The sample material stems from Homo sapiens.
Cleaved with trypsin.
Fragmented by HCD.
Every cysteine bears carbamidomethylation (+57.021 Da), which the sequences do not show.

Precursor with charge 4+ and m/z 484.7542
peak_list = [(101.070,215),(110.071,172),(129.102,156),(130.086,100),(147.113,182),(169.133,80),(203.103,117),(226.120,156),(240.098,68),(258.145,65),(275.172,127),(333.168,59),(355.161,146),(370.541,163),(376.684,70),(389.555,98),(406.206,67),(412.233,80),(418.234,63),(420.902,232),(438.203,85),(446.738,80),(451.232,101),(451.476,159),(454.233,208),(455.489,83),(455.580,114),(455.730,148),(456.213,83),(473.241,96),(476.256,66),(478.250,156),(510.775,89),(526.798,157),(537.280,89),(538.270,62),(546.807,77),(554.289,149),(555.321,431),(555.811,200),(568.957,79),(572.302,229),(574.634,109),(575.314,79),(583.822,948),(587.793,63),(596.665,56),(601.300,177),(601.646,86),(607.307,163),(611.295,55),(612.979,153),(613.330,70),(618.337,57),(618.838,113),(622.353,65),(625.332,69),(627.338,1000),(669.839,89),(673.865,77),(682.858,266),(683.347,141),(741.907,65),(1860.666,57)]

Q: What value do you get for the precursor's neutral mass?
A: Result 1934.988 Da; calc: (m/z − 1.00728) × 4.

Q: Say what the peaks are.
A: imm Q 101.070 | imm H 110.071 | y1-H2O 129.102 | y1-NH3 130.086 | y1 147.113 | a2 169.133 | PQ internal 226.120 | y2-NH3 258.145 | y2 275.172 | PQE internal 355.161 | y10+++ 370.541 | y11+++ 389.555 | y3 412.233 | b4 454.233 | PQET internal 456.213 | y9++ 526.798 | y10-NH3++ 546.807 | y10++ 555.321 | y11-NH3++ 575.314 | y11++ 583.822 | y17+++ 612.979 | y12-H2O++ 618.337 | y12++ 627.338 | y13-NH3++ 682.858 | b6 683.347

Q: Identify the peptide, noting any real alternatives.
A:
* VPQETQSGGGSRLQVHQK (prob. 99%)

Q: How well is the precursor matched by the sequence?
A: Using the theoretical m/z of 484.7553, one obtains an error of -2.3 ppm.

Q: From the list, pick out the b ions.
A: b4 and b6.

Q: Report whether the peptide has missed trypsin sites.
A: 1 in total, after R12.